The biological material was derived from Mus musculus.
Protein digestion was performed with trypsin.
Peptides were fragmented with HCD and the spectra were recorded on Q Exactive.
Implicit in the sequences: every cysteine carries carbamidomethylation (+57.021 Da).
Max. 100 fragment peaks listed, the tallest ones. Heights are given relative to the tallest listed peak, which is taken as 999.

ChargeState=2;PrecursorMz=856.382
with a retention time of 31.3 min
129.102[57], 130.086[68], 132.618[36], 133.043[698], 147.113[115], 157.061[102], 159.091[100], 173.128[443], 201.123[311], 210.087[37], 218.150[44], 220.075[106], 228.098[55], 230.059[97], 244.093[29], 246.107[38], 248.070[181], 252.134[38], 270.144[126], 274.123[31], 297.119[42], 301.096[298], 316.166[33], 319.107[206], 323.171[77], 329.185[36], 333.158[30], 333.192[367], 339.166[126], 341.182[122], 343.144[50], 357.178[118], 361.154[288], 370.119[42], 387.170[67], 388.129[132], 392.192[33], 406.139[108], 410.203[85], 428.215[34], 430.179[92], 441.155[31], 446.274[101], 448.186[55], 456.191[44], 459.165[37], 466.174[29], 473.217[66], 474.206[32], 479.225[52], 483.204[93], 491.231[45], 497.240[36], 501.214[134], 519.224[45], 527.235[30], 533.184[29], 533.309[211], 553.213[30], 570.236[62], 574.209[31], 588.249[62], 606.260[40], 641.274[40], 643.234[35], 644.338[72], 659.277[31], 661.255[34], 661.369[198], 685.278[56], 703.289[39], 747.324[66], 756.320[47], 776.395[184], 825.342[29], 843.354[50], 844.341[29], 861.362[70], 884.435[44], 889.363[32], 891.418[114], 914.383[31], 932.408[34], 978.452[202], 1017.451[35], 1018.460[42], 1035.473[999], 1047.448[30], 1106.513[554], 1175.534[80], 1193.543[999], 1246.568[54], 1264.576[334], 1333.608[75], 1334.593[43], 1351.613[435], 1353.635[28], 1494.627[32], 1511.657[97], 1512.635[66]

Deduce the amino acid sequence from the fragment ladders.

The precursor sits at m/z 856.382 with charge 2+, so the neutral mass is 1710.749 Da.

y ladder, read from the C-terminal end, beginning with water plus a proton (19.018):
y1 147.113: +128.095 = K
y2 333.192: +186.079 = W
y3 446.274: +113.082 = L/I
y4 533.309: +87.035 = S
y5 661.369: +128.060 = Q
y6 776.395: +115.026 = D
y7 891.418: +115.023 = D
y8 978.452: +87.034 = S
y9 1035.473: +57.021 = G
y10 1106.513: +71.040 = A
y11 1193.543: +87.030 = S
y12 1264.576: +71.033 = A
y13 1351.613: +87.037 = S
y14 1511.657: +160.044 = C(+57.02)
Final y -> MH+: 200.10 = possibly L/I + S, or T + V (order not shown)

b ladder from the N-terminus, baseline proton = 1.007:
b2 201.123: +200.116 = possibly L/I + S, or T + V (order not shown)
b3 361.154: +160.031 = C(+57.02)
b4 448.186: +87.032 = S
b5 519.224: +71.038 = A
b6 606.260: +87.036 = S

The steps fix (200.116 Da)CSASAGSDDQSLWK, where a mass stands for residues that they leave open. L stands for leucine or isoleucine, which have the same mass.

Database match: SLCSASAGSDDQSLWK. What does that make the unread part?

200.116: SL, 200.116 by calculation
Total: 1710.752 Da calculated, 1710.749 Da from the precursor.

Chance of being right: 99%
Fragment assignments: y9 = 1035.473 | y11 = 1193.543 | Imm-C(cam) = 133.043 | y10 = 1106.513 | a2 = 173.128 | y13 = 1351.613 | y2 = 333.192 | y12 = 1264.576 | b2 = 201.123 | int. CSA-H2O = 301.096 | b3 = 361.154 | y4 = 533.309 | int. CSA = 319.107 | y8 = 978.452 | y5 = 661.369 | y6 = 776.395 | int. CS = 248.070 | b5-H2O = 501.214 | y1 = 147.113 | y7 = 891.418 | int. CSAS = 406.139 | int. CS-CO = 220.075 | y3 = 446.274 | Imm-W = 159.091 | int. CS-H2O = 230.059 | y14 = 1511.657 | b4-H2O = 430.179 | y11-H2O = 1175.534 | y13-H2O = 1333.608 | y5-NH3 = 644.338 | y1-NH3 = 130.086 | y14-H2O++ = 747.324 | b6-H2O = 588.249 | y1-H2O = 129.102 | b4 = 448.186 | int. SAS-H2O = 228.098 | y12-H2O = 1246.568 | b3-H2O = 343.144 | y14++ = 756.320 | a5 = 491.231 | b5 = 519.224 | y13-NH3 = 1334.593 | b6 = 606.260 | int. SAS = 246.107 | int. QSL = 329.185 | y2-NH3 = 316.166 | y14-NH3 = 1494.627 | int. LC = 274.123 | b7-H2O = 659.277 | a3 = 333.158 | int. DQ = 244.093